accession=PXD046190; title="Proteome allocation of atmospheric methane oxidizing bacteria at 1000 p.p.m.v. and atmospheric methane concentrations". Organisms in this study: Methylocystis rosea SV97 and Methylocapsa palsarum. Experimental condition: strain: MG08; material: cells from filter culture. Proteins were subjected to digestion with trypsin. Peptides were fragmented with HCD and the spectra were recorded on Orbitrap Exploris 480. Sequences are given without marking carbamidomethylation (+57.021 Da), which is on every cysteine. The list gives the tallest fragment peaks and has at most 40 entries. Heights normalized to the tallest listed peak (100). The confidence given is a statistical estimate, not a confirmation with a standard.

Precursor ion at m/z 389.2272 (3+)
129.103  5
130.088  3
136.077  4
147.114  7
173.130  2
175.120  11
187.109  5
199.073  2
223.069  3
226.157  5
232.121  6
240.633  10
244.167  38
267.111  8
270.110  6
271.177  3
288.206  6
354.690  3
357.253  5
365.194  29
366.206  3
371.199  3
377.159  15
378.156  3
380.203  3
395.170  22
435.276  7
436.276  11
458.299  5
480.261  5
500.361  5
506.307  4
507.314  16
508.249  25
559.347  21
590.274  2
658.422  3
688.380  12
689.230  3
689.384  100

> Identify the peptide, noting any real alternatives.
#1 HEQIVTTLPK [secure, 99%]

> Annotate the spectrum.
129.10 y_1-H2O; 130.09 y_1-NH3; 147.11 y_1; 226.16 y_2-H2O; 244.17 y_2; 267.11 b_2; 271.18 y_5-H2O^2; 354.69 b_6^2; 357.25 y_3; 377.16 b_3-H2O; 395.17 b_3; 458.30 y_4; 480.26 a_4; 508.25 b_4; 559.35 y_5; 658.42 y_6

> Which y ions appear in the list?
y1, y2, y3, y4, y5 and y6.